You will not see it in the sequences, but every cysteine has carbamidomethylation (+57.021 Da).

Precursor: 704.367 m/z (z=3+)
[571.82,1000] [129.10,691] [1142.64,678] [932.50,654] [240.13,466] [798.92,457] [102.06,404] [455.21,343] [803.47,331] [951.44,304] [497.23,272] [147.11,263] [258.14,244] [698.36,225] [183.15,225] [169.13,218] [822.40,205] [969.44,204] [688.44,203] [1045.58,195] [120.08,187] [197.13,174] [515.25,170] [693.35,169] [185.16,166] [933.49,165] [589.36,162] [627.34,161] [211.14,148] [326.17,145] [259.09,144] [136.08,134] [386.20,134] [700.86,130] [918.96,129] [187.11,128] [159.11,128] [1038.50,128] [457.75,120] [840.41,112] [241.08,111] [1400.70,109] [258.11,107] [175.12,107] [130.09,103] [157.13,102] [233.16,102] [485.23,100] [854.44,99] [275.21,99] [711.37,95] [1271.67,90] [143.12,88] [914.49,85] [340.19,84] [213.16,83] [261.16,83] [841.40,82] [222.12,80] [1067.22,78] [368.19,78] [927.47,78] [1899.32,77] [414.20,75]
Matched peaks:
- 147.11: y(1)
- 275.21: y(2)
- 589.36: y(5)
- 688.44: y(6)
- 803.47: y(7)
- 932.50: y(8)
- 1045.58: y(9)
- 1142.64: y(10)
- 571.82: y(10)²⁺
- 1271.67: y(11)
- 1400.70: y(12)
- 700.86: y(12)²⁺
- 798.92: y(14)²⁺
- 927.47: y(16)²⁺
- 258.14: b(2)
- 386.20: b(3)
- 515.25: b(4)
- 711.37: b(6)
- 840.41: b(7)
- 969.44: b(8)
- 485.23: b(8)²⁺
- 918.96: b(16)²⁺
- 129.10: y(1)-H2O
- 130.09: y(1)-NH3
- 914.49: y(8)-H2O
- 457.75: y(8)-H2O²⁺
- 627.34: y(11)-H2O²⁺
- 854.44: y(15)-H2O²⁺
- 240.13: b(2)-H2O
- 368.19: b(3)-H2O
- 497.23: b(4)-H2O
- 693.35: b(6)-H2O
- 822.40: b(7)-H2O
- 951.44: b(8)-H2O
- 102.06: a(1)
- 698.36: parent-H2O³⁺
- 169.13: internal PV-CO
- 183.15: internal PL-CO
- 197.13: internal PV
- 211.14: internal PL
- 241.08: internal EE-H2O
- 258.11: internal QE
- 259.09: internal EE
- 326.17: internal EPV
- 340.19: internal EPL
- 455.21: internal EPVE
Peptide: EKQEPVEEPLEDVNSLKK
Certainty: almost certain, 99%
Alternatives: n/a
Molecular formula: C91H151N23O34
Intensity explained: 84%
Measured neutral mass: 2110.079 Da

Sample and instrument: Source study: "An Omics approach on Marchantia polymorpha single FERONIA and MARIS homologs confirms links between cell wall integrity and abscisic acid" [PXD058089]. The sample is from Marchantia polymorpha. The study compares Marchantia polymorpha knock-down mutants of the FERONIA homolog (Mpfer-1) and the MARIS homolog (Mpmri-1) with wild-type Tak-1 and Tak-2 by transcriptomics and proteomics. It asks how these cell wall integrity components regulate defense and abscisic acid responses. The sample: run type: fraction series; material: thallus with rhizoids; pooled conditions: Tak-1, Tak-2, Mpfer-1, Mpmri-1; extract: strong cation exchange fractionation; fraction: SCX fraction 7. Digest: trypsin. Mass spectrometer Q Exactive Plus, fragmentation HCD.